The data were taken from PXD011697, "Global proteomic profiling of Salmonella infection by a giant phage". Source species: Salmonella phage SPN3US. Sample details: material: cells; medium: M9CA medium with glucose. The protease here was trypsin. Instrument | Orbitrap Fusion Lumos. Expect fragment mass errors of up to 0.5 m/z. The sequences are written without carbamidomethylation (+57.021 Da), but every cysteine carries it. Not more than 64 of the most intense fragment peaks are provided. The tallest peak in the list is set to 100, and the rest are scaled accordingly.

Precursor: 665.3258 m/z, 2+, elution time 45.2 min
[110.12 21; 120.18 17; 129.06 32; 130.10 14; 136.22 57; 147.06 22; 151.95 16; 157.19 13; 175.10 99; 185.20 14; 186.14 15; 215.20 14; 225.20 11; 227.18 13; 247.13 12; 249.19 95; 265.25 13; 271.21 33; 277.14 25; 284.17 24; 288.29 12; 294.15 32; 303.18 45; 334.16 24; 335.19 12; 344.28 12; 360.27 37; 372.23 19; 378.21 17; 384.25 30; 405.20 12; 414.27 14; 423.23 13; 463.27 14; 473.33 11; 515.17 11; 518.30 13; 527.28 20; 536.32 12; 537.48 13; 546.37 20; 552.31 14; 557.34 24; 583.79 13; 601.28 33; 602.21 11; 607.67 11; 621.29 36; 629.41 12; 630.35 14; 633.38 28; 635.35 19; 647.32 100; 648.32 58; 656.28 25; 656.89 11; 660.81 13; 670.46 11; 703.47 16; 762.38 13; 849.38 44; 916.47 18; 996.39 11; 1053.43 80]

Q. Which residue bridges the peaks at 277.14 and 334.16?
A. The gap equals 57.02 and corresponds to glycine (G), which has a residue mass of 57.02.

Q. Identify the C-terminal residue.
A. Arginine (R).

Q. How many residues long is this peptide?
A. 11 residues.

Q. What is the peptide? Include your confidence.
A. YIGFSTDQDKR
Posterior probability: 98%

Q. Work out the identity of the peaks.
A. 120.18 is F immonium, 157.19 is y1-H2O, 175.10 is y1, 249.19 is a2, 277.14 is b2, 303.18 is y2, 334.16 is b3, 463.27 is b4-H2O, 527.28 is y9++, 546.37 is y4, 583.79 is y10++, 656.28 is precursor-H2O++, 762.38 is y6, 849.38 is y7, 996.39 is y8, 1053.43 is y9

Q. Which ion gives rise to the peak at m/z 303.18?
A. m/z 303.18, ion y2, the last 2 residues (KR), charge 1+.

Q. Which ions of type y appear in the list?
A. y1, y2, y4, y6, y7, y8, y9 and y10.